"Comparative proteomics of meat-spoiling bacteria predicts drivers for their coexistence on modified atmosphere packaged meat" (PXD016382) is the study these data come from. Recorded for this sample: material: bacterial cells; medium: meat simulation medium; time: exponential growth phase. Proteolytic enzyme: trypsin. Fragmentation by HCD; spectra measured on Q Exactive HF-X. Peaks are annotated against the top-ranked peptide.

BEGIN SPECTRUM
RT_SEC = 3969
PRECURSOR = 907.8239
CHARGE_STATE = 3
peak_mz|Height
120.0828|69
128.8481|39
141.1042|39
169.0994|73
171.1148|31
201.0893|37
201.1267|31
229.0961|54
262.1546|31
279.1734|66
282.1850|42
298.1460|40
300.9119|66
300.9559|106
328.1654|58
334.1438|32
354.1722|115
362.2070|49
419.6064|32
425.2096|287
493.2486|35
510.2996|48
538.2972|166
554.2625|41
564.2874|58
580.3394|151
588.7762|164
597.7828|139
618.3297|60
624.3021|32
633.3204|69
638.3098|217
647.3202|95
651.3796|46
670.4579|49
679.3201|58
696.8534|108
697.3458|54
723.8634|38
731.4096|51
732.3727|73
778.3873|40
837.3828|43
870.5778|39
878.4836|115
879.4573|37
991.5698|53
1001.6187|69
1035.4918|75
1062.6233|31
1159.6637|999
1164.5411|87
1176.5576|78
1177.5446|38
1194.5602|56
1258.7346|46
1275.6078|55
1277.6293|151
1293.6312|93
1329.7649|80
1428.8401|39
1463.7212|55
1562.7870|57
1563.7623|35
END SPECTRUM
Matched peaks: y2 (262.1546) | y5 (618.3297) | y6 (731.4096) | y7 (878.4836) | y8 (991.5698) | y9 (1062.6233) | y10 (1159.6637) | y10(2+) (580.3394) | y11 (1258.7346) | y12 (1329.7649) | y13 (1428.8401) | b2 (229.0961) | b3 (328.1654) | b10(2+) (554.2625) | b11 (1194.5602) | b11(2+) (597.7828) | b12 (1293.6312) | b12(2+) (647.3202) | b13(2+) (696.8534) | b14 (1463.7212) | b14(2+) (732.3727) | b15 (1562.7870) | b11-H2O (1176.5576) | b11-NH3 (1177.5446) | b11-H2O(2+) (588.7762) | b12-H2O (1275.6078) | b12-H2O(2+) (638.3098) | b14-NH3(2+) (723.8634) | internal PA-CO (141.1042) | internal PA (169.0994) | internal VA (171.1148) | internal PAL (282.1850) | immonium F (120.0828)
Match: [Carbamidomethyl]-GNVPSHTEIDSVVAVPALFLQEVSR
Posterior probability: 70%
Not ruled out: none